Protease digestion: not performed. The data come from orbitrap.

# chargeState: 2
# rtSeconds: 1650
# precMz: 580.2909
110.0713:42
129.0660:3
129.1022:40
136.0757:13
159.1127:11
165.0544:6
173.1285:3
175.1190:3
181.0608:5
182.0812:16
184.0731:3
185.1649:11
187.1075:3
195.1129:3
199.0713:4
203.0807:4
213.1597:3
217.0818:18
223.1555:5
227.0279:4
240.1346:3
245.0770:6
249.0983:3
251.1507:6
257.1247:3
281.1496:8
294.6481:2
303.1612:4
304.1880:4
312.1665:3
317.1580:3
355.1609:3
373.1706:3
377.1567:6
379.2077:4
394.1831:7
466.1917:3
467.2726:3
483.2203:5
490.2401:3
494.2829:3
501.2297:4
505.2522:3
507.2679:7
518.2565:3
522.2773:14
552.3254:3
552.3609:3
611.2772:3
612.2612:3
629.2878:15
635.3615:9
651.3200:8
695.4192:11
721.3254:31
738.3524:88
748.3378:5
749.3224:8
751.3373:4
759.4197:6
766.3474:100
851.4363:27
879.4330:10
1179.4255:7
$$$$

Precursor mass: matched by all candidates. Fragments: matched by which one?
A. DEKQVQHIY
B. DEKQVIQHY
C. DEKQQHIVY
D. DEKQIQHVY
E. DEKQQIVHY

C. b and y ions that find a matching peak: 4 for A, 4 for B, 8 for C, 6 for D and 5 for E.

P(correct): 0.99
Ion assignments: 110.0713: immonium H, 136.0757: immonium Y, 182.0812: y1, 185.1649: internal-IV-CO, 213.1597: internal-IV, 217.0818: a2, 223.1555: internal-HI-CO, 245.0770: b2, 251.1507: internal-HI, 257.1247: internal-QQ, 281.1496: y2, 355.1609: b3-H2O, 373.1706: b3, 379.2077: internal-QHI, 394.1831: internal-QQH, 483.2203: b4-H2O, 501.2297: b4, 507.2679: internal-QQHI, 522.2773: internal-KQQH, 611.2772: b5-H2O, 612.2612: b5-NH3, 629.2878: b5, 738.3524: a6, 748.3378: b6-H2O, 749.3224: b6-NH3, 766.3474: b6, 851.4363: a7, 879.4330: b7